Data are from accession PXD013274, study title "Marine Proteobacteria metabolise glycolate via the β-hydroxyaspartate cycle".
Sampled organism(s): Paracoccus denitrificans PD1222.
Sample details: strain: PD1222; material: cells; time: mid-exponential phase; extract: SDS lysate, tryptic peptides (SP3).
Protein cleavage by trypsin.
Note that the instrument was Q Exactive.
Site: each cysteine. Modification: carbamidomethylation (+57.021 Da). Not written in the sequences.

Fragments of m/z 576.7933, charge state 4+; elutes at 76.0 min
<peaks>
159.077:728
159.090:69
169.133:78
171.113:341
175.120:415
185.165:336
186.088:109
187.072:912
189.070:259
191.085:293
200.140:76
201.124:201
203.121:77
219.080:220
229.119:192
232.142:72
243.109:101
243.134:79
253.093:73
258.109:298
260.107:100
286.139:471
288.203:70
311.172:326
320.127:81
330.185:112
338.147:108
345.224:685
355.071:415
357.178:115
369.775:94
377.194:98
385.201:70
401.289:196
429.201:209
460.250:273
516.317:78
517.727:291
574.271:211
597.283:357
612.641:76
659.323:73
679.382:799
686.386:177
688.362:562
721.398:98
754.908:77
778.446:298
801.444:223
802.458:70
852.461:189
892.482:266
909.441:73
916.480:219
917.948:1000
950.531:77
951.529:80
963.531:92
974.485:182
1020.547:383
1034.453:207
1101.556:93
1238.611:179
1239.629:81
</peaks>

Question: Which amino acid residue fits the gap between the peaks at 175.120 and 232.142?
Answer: Observed 57.022, residue mass 57.021, matched to glycine (G).

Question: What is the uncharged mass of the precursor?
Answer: M = (m/z − 1.00728) × 4 = 2303.144 Da.

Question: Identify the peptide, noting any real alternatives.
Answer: ADAVIPMRPDHGQDILDDIGR 99%

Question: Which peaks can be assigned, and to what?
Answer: 159.08 = a2+, 171.11 = int. AV, 175.12 = y1+, 186.09 = int. GQ, 187.07 = b2+, 201.12 = int. DI-CO, 229.12 = int. DI, 232.14 = y2+, 253.09 = int. DH, 258.11 = b3+, 286.14 = int. DAV, 345.22 = y3+, 357.18 = b4+, 385.20 = int. PMR, 460.25 = y4+, 597.28 = int. PMRPD, 688.36 = y6+, 801.44 = y7+, 909.44 = y16-NH3++, 916.48 = y8+, 917.95 = y16++, 974.49 = y17++, 1101.56 = y10+, 1238.61 = y11+

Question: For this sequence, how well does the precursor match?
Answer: The calculated m/z is 576.7905, so the error is +4.9 ppm.